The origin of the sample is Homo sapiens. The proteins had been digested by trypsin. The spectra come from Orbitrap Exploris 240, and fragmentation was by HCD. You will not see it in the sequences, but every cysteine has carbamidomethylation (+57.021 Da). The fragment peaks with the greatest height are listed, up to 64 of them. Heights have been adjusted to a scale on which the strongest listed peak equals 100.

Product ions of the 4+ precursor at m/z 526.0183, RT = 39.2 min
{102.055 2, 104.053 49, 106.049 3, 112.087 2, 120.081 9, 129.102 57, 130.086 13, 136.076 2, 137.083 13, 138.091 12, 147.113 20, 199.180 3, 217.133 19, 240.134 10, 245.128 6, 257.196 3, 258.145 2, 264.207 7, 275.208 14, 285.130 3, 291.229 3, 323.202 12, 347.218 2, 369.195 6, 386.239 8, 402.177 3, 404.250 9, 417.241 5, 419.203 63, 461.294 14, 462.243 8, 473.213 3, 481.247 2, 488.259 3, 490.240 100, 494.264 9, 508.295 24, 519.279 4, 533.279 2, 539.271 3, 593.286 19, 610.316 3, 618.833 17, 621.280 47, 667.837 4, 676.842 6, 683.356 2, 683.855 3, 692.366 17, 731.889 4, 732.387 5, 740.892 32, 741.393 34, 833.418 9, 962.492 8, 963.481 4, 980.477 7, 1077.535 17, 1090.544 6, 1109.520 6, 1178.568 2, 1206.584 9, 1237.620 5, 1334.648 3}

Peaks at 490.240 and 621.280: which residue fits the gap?
Between the peaks lies a gap of 131.040, matching methionine (M), for which the residue mass is 131.040.

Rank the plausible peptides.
{"RFDAMPFTLRAFEDEKK": "secure"}

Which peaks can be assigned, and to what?
ion	m/z
immonium E	102.055
immonium M	104.053
immonium R-NH3	112.087
immonium F	120.081
y1-H2O	129.102
y1-NH3	130.086
y1	147.113
internal PF-CO	217.133
internal EK-H2O	240.134
internal PF	245.128
y2-H2O	257.196
internal EK	258.145
y2	275.208
y3-H2O	386.239
b3-NH3	402.177
y3	404.250
b3	419.203
a4	462.243
b4-NH3	473.213
b4	490.240
y12 3+	494.264
y4	519.279
a5	593.286
y10-NH3 2+	610.316
y10 2+	618.833
b5	621.280
y11-H2O 2+	683.356
y11-NH3 2+	683.855
y11 2+	692.366
y12-H2O 2+	731.889
y12-H2O 2+ M+1	732.387
y12 2+	740.892
y12 2+ M+1	741.393
y14-NH3 2+	833.418

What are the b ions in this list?
b3, b4 and b5.

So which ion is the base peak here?
m/z 490.240 represents b4, namely the first 4 residues (RFDA), charge 1+.

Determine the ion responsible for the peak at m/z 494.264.
Peak m/z 494.264 -> y12 3+: the last 12 residues (PFTLRAFEDEKK), charge 3+.

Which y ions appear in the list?
y1, y2, y3, y4, y10, y11 and y12.